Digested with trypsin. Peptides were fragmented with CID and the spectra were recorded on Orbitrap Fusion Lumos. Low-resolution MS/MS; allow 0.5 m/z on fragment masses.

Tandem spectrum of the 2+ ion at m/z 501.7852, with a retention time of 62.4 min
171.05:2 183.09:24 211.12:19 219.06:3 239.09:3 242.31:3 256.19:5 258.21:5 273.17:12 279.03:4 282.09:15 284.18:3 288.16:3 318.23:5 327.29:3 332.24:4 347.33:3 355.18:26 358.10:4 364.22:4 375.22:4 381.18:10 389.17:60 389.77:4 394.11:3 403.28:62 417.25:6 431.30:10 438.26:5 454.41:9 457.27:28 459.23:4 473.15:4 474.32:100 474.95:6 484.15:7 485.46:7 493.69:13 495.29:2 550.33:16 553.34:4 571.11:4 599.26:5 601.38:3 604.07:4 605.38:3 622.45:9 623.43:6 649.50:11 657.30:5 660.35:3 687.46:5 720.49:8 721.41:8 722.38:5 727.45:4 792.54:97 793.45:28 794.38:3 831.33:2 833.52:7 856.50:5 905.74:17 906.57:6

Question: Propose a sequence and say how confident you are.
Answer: PLAVQFAEK
Reliability: almost certain

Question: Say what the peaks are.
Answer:
347.33 → y3+
622.45 → y5+
792.54 → y7+
905.74 → y8+
211.12 → b2+
282.09 → b3+
381.18 → b4+
727.45 → b7+
856.50 → b8+
258.21 → y2-H2O+
605.38 → y5-NH3+
183.09 → a2+
793.45 → y7+ 13C
906.57 → y8+ 13C